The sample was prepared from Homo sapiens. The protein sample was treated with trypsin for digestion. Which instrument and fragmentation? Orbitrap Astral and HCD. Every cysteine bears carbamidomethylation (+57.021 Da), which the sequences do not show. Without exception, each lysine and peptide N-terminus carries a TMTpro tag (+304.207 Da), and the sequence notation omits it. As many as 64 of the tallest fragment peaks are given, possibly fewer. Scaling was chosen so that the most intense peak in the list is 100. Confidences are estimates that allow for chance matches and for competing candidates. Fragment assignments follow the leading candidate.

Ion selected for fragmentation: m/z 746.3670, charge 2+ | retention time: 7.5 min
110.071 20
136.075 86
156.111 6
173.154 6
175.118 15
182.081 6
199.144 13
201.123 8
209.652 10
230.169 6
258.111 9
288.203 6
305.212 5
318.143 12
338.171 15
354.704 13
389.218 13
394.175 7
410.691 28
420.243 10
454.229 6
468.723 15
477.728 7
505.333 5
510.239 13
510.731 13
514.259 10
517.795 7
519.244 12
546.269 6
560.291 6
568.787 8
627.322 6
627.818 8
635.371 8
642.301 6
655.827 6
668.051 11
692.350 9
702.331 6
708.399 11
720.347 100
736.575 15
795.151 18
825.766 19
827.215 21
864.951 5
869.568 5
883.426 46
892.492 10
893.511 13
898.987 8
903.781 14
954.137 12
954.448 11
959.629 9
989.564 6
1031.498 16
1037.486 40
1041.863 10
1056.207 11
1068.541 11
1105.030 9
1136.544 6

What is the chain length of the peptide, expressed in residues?
The peptide is 11 residues long.

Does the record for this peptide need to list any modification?
None.

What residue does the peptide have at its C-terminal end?
Tyrosine [Y].

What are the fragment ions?
182.081 = y1, 338.171 = y3, 420.243 = b1, 720.347 = b4, 883.426 = b5, 954.448 = b6, 702.331 = b4-H2O, 1037.486 = b7-H2O, 1136.544 = b8-H2O, 692.350 = a4, 136.075 = imm Y, 305.212 = whole tag

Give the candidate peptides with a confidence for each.
DGENYATVVGY
Confidence: 99%
Other possibilities: nothing close

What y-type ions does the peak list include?
y1 and y3.

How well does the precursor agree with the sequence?
Theory gives m/z 746.3680; the error is then -1.3 ppm.

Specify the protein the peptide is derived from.
Neural cell adhesion molecule L1-like protein (CHL1, O00533), residues 429 to 439.